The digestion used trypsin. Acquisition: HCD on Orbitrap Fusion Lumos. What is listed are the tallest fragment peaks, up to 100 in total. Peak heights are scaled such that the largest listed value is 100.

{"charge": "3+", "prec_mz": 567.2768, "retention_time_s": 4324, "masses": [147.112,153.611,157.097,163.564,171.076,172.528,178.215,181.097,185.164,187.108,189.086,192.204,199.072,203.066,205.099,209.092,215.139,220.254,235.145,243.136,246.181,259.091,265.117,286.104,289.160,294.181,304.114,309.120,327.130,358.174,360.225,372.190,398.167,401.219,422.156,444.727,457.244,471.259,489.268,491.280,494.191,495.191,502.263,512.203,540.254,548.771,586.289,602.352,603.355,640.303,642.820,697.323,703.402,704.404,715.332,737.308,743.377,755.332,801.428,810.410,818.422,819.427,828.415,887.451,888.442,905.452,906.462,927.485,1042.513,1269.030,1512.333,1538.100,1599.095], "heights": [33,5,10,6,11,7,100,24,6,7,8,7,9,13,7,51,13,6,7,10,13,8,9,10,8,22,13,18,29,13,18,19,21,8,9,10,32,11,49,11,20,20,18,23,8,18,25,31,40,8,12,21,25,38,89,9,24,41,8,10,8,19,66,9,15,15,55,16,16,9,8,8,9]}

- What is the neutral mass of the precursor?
  By the relation M = (m/z − 1.00728) × 3, M is 1698.809 Da.

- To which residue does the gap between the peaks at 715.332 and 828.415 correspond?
  The spacing comes out at 113.083. That corresponds to leucine or isoleucine (L/I), residue mass 113.084.

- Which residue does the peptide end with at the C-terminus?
  Lysine (K).

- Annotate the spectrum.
  y1 +K at 147.112 | y2 +F at 294.181 | y3 +Y at 457.244 | y4 +E at 586.289 | y5 +E at 715.332 | y6 +I at 828.415 | y7 +V at 927.485 | y8 +D at 1042.513 | y5-H2O at 697.323 | y6-H2O at 810.410 | b2-H2O at 199.072 | b3-H2O at 327.130 | b4-H2O at 398.167 | b5-H2O at 640.303 | b6-H2O at 755.332 | b9-H2O++ at 548.771 | a2 at 189.086 | internal-EEY at 422.156

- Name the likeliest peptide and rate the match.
  ESQAK[GG]DVIEEYFK (0.99)